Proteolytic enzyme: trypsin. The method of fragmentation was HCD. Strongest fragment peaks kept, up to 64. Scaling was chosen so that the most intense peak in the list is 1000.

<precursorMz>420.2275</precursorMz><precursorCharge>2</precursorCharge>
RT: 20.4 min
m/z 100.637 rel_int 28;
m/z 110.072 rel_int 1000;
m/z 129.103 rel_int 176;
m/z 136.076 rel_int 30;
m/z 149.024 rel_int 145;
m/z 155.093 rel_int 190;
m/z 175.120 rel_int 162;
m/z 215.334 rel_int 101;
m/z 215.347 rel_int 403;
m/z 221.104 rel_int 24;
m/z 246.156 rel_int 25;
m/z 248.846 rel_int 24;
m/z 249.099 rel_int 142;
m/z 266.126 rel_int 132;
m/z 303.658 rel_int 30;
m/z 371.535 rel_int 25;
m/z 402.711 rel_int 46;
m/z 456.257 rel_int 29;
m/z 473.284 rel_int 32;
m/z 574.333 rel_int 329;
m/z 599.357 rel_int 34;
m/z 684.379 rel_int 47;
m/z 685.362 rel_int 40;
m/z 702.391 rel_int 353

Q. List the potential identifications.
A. HQTNLAR
Reliability: very high

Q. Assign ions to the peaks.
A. 110.07 is Imm-H, 175.12 is y1, 246.16 is y2, 249.10 is b2-NH3, 266.13 is b2, 456.26 is y4-NH3, 473.28 is y4, 574.33 is y5, 684.38 is y6-H2O, 685.36 is y6-NH3, 702.39 is y6

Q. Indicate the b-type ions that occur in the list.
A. b2.

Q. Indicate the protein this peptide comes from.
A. Splicing factor 3A subunit 2 (SF3A2, Q15428, Homo sapiens), residues 78 to 84.